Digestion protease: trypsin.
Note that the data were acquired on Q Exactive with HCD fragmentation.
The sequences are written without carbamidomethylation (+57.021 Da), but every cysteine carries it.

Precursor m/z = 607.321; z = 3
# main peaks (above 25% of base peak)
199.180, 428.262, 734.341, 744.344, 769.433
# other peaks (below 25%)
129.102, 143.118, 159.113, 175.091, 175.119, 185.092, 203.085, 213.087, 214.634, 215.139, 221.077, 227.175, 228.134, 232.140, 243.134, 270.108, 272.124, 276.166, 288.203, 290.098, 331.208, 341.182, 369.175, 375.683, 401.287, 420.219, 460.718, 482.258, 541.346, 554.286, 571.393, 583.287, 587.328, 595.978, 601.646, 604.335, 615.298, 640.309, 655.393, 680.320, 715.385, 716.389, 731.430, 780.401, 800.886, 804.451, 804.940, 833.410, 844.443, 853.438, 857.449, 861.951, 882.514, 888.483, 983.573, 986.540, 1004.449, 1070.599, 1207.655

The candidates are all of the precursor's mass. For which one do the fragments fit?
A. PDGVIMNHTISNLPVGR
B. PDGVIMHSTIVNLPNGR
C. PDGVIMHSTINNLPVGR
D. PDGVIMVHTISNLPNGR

PDGVIMHSTINNLPVGR, option C.

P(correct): 99%
Assigned peaks: y4 428.262, y7 769.433, y1 175.119, b2 213.087, y10 1070.599, a2 185.092, b9-H2O++ 460.718, y16++ 861.951, y11++ 604.335, a4 341.182, b12++ 640.309, y5 541.346, b3 270.108, y6 655.393, b11++ 583.287, y8 882.514, y11 1207.655, b4 369.175, internal TI 215.139, internal IN 228.134, internal DGV 272.124, b7++ 375.683, y16-NH3++ 853.438, p-NH3+++ 601.646, b5 482.258, y4++ 214.634, y3 331.208, y2 232.140